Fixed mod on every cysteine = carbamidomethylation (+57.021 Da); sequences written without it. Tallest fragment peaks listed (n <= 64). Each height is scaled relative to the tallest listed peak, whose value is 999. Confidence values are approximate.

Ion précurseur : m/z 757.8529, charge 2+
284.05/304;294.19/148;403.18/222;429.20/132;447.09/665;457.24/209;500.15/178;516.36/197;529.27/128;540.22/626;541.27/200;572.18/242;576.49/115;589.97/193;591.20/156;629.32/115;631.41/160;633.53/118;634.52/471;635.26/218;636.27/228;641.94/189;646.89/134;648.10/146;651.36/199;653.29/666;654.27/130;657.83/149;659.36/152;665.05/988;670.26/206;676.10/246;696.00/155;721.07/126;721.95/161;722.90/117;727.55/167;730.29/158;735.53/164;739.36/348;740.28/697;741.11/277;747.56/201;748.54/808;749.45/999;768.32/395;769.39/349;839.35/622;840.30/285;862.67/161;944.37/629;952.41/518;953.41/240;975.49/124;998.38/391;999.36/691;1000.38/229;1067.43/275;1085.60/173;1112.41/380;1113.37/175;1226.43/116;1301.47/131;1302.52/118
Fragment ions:
* 403.18 = y3
* 540.22 = y4
* 541.27 = y4 iso1
* 635.26 = y5-H2O
* 636.27 = y5-NH3
* 653.29 = y5
* 654.27 = y5 iso1
* 665.05 = y11++
* 676.10 = b6
* 730.29 = b7-NH3
* 748.54 = precursor-H2O++
* 768.32 = y6
* 839.35 = y7
* 840.30 = y7 iso1
* 952.41 = y8
* 953.41 = y8 iso1
* 975.49 = b9
* 1067.43 = y9
* 1112.41 = b10
* 1113.37 = b10 iso1
* 1226.43 = b11
Proposed peptide: ADFNDLADLHNNR
P(correct): 0.99
Elemental formula: C63H95N21O23
Monoisotopic mass: 1513.6910 Da
Precursor error: +0.2 ppm
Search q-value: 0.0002
Protein match: GDSL esterase/lipase (KP509_12G049200, A0A8T2TNN8)
Stretches of unproven order: A1-D2, F3-N4, N12-R13

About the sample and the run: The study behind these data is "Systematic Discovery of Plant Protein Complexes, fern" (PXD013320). Material from Ceratopteris richardii was analysed. Proteins were proteolysed with trypsin. Which instrument? Orbitrap Fusion. Fragment m/z values are accurate only to about 0.5.